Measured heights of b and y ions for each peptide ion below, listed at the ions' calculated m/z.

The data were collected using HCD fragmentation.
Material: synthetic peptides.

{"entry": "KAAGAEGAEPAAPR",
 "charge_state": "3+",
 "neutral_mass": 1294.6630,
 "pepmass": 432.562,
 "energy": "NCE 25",
 "mzs": [256.153, 272.172, 293.153, 328.672, 343.209, 393.193, 399.235, 414.246, 511.299, 528.278, 585.299, 640.341, 656.336, 768.400, 785.379],
 "intensities": [929, 80, 60, 30, 110, 20, 50, 190, 999, 80, 310, 50, 410, 20, 310],
 "assignment": ["y5++", "y2+", "b7++", "b8++", "y3+", "b9++", "b5+", "y4+", "y5+", "b6+", "b7+", "y6+", "b8+", "y8+", "b9+"]}

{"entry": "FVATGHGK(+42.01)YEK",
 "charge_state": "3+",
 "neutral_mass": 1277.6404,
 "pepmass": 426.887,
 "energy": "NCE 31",
 "mzs": [147.113, 247.144, 276.155, 402.206, 430.717, 439.219, 481.241, 516.759, 566.293, 609.324, 666.346, 803.405, 860.426, 961.474, 1032.511],
 "intensities": [360, 260, 120, 739, 609, 190, 689, 889, 170, 80, 999, 220, 599, 210, 30],
 "assignment": ["y1+", "b2+", "y2+", "y6++", "y7++", "y3+", "y8++", "y9++", "y10++", "y4+", "y5+", "y6+", "y7+", "y8+", "y9+"]}

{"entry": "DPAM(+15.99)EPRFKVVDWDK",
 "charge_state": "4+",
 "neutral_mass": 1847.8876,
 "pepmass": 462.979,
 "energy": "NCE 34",
 "mzs": [147.113, 213.087, 262.140, 284.124, 331.661, 398.221, 429.557, 430.572, 431.159, 445.243, 448.219, 473.586, 522.598, 529.926, 544.763, 546.277, 560.202, 563.246, 578.628, 594.298, 596.827, 643.832, 645.354, 662.314, 709.875, 761.383, 783.393, 818.911],
 "intensities": [599, 240, 350, 140, 80, 20, 40, 999, 40, 20, 599, 60, 270, 80, 30, 460, 30, 609, 130, 20, 20, 40, 589, 400, 280, 110, 100, 60],
 "assignment": ["y1+", "b2+", "y2+", "b3+", "y5++", "y9+++", "b11+++", "y10+++", "b4+", "y7++", "y3+", "y11+++", "y12+++", "b13+++", "b9++", "y13+++", "b5+", "y4+", "y14+++", "b10++", "y9++", "b11++", "y10++", "y5+", "y11++", "y6+", "y12++", "y13++"]}

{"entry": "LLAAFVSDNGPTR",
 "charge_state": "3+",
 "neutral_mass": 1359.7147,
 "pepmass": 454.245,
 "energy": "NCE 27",
 "mzs": [175.119, 227.175, 298.213, 369.250, 373.219, 423.209, 430.241, 516.318, 544.284, 615.386, 659.311, 746.343, 845.411, 992.480],
 "intensities": [100, 529, 250, 220, 350, 60, 599, 450, 460, 140, 300, 999, 270, 70],
 "assignment": ["y1+", "b2+", "b3+", "b4+", "y3+", "y8++", "y4+", "b5+", "y5+", "b6+", "y6+", "y7+", "y8+", "y9+"]}

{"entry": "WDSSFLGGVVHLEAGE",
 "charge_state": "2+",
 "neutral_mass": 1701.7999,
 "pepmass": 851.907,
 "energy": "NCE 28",
 "mzs": [148.060, 205.082, 276.119, 302.114, 389.146, 405.162, 476.178, 518.246, 623.246, 655.305, 701.354, 714.351, 736.330, 749.870, 754.373, 778.381, 793.352, 853.441, 910.463, 967.484, 1080.568, 1185.569, 1227.637, 1298.653, 1314.669, 1401.701, 1427.695, 1498.733, 1516.728],
 "intensities": [100, 110, 140, 330, 160, 40, 50, 40, 110, 300, 20, 50, 120, 60, 180, 40, 20, 60, 220, 999, 509, 50, 180, 50, 140, 230, 70, 30, 90],
 "assignment": ["y1+", "y2+", "y3+", "b2+", "b3+", "y4+", "b4+", "y5+", "b5+", "y6+", "y14++", "b13++", "b6+", "b14++", "y7+", "b15++", "b7+", "y8+", "y9+", "y10+", "y11+", "b11+", "y12+", "b12+", "y13+", "y14+", "b13+", "b14+", "y15+"]}

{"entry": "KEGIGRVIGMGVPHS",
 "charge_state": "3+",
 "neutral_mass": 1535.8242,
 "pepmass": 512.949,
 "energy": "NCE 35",
 "mzs": [106.050, 243.109, 258.145, 315.166, 321.190, 340.162, 370.724, 427.266, 428.250, 439.230, 455.777, 496.251, 521.297, 549.808, 555.298, 599.342, 611.840, 640.351, 647.869, 684.313, 704.872, 1041.587, 1098.609],
 "intensities": [64, 351, 74, 11, 32, 999, 21, 32, 11, 11, 32, 43, 43, 361, 43, 457, 21, 244, 43, 43, 202, 138, 43],
 "assignment": ["y1+", "y2+", "b2+", "b3+", "b6++", "y3+", "b7++", "b8++", "b4+", "y4+", "b9++", "y5+", "b10++", "b11++", "y11++", "b12++", "y12++", "y13++", "b13++", "y7+", "y14++", "b10+", "b11+"]}

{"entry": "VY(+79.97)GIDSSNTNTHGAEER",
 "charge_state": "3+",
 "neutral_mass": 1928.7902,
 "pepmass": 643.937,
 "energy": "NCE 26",
 "mzs": [175.119, 304.162, 343.105, 349.664, 400.127, 400.188, 433.204, 457.210, 504.241, 507.734, 513.211, 561.263, 564.755, 608.271, 628.238, 651.787, 685.275, 698.322, 709.301, 765.843, 794.353, 799.369, 813.825, 913.412, 915.868, 1014.460, 1215.535],
 "intensities": [40, 110, 470, 50, 160, 40, 10, 10, 20, 50, 190, 150, 70, 120, 120, 380, 30, 100, 789, 110, 999, 50, 60, 40, 470, 30, 10],
 "assignment": ["y1+", "y2+", "b2+", "y6++", "b3+", "y7++", "y3+", "y8++", "y4+", "y9++", "b4+", "y5+", "y10++", "y11++", "b5+", "y12++", "b12++", "y6+", "y13++", "y14++", "y15++", "y7+", "b15++", "y8+", "y16++", "y9+", "y11+"]}

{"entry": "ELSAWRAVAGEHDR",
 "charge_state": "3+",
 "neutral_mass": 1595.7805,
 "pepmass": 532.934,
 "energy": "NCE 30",
 "mzs": [175.119, 214.106, 243.134, 290.146, 307.138, 342.657, 427.205, 505.760, 556.247, 598.800, 613.269, 634.318, 677.834, 684.306, 734.376, 783.374, 854.411],
 "intensities": [120, 40, 50, 20, 50, 80, 80, 80, 20, 220, 160, 180, 999, 230, 60, 20, 30],
 "assignment": ["y1+", "y3++", "b2+", "y2+", "y5++", "y6++", "y3+", "y9++", "y4+", "y10++", "y5+", "y11++", "y12++", "y6+", "y13++", "y7+", "y8+"]}

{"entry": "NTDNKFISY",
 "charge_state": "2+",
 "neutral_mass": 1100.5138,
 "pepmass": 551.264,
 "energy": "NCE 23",
 "mzs": [182.081, 216.098, 269.113, 331.125, 360.669, 382.197, 417.211, 445.168, 460.727, 494.243, 529.266, 573.263, 657.361, 720.331, 771.404, 833.415, 886.430, 920.447, 987.478],
 "intensities": [470, 250, 999, 20, 20, 40, 20, 20, 100, 60, 10, 30, 20, 110, 60, 420, 230, 170, 20],
 "assignment": ["y1+", "b2+", "y2+", "b3+", "b6++", "y3+", "b7++", "b4+", "b8++", "y8++", "y4+", "b5+", "y5+", "b6+", "y6+", "b7+", "y7+", "b8+", "y8+"]}

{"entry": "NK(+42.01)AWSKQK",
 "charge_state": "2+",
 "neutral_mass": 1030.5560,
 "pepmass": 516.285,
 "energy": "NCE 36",
 "mzs": [147.113, 275.171, 285.156, 356.193, 374.211, 403.266, 459.264, 490.298, 542.272, 629.304, 676.378, 747.415, 757.399, 885.458, 917.520],
 "intensities": [160, 160, 999, 360, 20, 170, 170, 350, 50, 20, 430, 879, 100, 50, 70],
 "assignment": ["y1+", "y2+", "b2+", "b3+", "y6++", "y3+", "y7++", "y4+", "b4+", "b5+", "y5+", "y6+", "b6+", "b7+", "y7+"]}

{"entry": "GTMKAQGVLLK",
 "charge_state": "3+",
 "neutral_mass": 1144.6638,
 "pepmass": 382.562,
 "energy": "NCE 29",
 "mzs": [147.113, 159.076, 187.144, 260.197, 373.281, 428.784, 472.349, 489.249, 494.305, 529.371, 657.429, 674.329, 728.466, 856.561],
 "intensities": [669, 380, 50, 360, 380, 529, 60, 40, 659, 330, 180, 90, 999, 190],
 "assignment": ["y1+", "b2+", "y3++", "y2+", "y3+", "y8++", "y4+", "b5+", "y9++", "y5+", "y6+", "b7+", "y7+", "y8+"]}